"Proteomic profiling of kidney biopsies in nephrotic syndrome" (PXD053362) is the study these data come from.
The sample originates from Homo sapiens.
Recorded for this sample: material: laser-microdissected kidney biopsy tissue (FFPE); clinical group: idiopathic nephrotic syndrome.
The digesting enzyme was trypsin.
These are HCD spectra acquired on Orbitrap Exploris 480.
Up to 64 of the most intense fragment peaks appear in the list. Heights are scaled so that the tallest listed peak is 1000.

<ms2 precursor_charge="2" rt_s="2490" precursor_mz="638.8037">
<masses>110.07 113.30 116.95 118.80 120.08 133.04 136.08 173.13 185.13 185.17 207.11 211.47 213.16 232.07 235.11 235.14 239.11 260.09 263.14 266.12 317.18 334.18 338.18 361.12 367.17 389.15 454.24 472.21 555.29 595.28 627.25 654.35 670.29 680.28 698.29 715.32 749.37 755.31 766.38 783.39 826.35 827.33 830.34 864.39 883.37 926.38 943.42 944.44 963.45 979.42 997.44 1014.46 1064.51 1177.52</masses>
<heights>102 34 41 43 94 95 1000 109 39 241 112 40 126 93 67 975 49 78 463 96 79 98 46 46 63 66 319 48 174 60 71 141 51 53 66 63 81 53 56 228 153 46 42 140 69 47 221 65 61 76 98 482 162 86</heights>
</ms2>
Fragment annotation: y3 = 317.18 | y4 = 454.24 | y5 = 555.29 | y6 = 654.35 | y7 = 783.39 | y8 = 943.42 | y9 = 1014.46 | y10 = 1177.52 | b2 = 263.14 | b3 = 334.18 | y7-17 = 766.38 | y9-17 = 997.44 | a2 = 235.14 | int AC(cam) = 232.07 | int TH = 239.11 | int HQ = 266.12 | int VTH = 338.18 | int AC(cam)E = 361.12 | int THQ = 367.17 | int C(cam)EV = 389.15 | H immonium = 110.07 | C(cam) immonium = 133.04 | Y immonium = 136.08
Candidate peptides:
1. VYAC(cam)EVTHQGL (99%)
Modifications: carbamidomethylation on C4
Theoretical neutral mass: 1275.5918 Da
Error: +0.8 ppm
Backbone bonds with an ion: 8 of 10
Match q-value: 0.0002
Measured neutral mass: 1275.593 Da
Peptide ends: one end was not made by the enzyme